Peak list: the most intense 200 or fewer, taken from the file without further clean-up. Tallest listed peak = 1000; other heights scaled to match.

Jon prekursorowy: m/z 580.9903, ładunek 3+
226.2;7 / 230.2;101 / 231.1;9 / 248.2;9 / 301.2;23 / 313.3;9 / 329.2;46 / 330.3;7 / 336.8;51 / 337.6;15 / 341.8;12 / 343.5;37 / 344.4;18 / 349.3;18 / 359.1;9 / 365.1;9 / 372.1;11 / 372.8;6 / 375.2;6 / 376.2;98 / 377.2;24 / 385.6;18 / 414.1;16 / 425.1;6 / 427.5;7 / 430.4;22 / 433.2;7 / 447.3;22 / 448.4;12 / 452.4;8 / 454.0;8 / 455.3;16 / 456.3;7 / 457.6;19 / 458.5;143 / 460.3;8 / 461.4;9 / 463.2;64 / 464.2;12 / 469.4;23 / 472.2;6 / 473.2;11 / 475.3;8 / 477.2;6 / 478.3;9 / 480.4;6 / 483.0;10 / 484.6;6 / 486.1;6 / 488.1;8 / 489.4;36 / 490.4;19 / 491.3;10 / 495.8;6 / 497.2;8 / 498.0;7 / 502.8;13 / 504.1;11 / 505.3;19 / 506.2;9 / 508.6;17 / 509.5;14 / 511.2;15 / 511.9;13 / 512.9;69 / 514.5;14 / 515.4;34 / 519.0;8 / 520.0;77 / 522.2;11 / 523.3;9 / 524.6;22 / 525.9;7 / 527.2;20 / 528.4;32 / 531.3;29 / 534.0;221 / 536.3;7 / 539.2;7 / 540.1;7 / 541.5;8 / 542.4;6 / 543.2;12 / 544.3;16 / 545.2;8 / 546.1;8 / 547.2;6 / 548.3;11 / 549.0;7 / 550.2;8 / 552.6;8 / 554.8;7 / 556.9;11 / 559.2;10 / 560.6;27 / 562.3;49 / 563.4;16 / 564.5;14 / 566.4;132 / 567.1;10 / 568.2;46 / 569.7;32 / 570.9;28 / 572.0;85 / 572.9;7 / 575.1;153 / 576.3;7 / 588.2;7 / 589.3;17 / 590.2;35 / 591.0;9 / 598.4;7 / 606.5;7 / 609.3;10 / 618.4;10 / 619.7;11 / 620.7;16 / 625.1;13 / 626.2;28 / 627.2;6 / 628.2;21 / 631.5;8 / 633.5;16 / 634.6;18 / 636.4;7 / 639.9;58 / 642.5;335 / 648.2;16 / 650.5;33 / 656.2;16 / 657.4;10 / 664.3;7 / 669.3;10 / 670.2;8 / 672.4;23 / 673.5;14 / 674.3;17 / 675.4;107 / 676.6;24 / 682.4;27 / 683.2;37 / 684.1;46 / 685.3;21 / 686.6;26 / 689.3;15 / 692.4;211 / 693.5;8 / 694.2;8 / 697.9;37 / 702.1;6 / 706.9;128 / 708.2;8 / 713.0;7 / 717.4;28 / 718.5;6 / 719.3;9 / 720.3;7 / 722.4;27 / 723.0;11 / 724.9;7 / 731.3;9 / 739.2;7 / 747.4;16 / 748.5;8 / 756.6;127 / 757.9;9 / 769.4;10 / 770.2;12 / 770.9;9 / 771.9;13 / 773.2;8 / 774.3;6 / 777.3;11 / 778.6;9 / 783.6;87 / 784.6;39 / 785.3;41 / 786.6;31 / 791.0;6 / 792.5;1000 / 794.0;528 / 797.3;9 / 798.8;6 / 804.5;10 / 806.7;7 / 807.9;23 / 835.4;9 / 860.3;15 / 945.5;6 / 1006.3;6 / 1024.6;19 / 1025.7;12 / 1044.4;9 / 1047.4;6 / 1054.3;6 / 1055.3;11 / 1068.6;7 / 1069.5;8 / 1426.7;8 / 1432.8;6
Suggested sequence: (tmt)-VEMQPTELVSK(tmt) and a sodium ion in place of a proton (+21.982 Da), position not fixed by the fragments [good, 90%]
Observed mass: 1739.949 Da
Assigned peaks:
m/z 301.2: a1
m/z 329.2: b1
m/z 376.2: y1
m/z 377.2: y1 M+1
m/z 458.5: b6(2+)
m/z 463.2: y2
m/z 464.2: y2 M+1
m/z 512.9: y7(2+)
m/z 534.0: b7(2+)
m/z 562.3: y3
m/z 563.4: y3 M+1
m/z 575.1: precursor-18(3+)
m/z 590.2: b8(2+)
m/z 639.9: b9(2+)
m/z 642.5: y9(2+)
m/z 675.4: y4
m/z 683.2: b10(2+)
m/z 697.9: y10-18(2+)
m/z 706.9: y10(2+)
m/z 717.4: b4
m/z 718.5: b4 M+1

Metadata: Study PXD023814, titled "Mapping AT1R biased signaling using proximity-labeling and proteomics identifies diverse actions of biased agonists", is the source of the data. Sample from Homo sapiens. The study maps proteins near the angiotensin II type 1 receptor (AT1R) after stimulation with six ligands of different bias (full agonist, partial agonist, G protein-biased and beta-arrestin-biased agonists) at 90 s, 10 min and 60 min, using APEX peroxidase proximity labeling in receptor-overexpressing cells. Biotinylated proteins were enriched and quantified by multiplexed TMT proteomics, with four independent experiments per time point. The sample: material: cells (streptavidin-enriched proximity-labeled proteins); genotype: doxycycline-inducible AT1R-APEX overexpression; extract: biotin-streptavidin enrichment; method: TMT multiplexed labeling, Orbitrap. Peptides were produced with trypsin as the protease. These are CID spectra. Expect fragment mass errors of up to 0.5 m/z.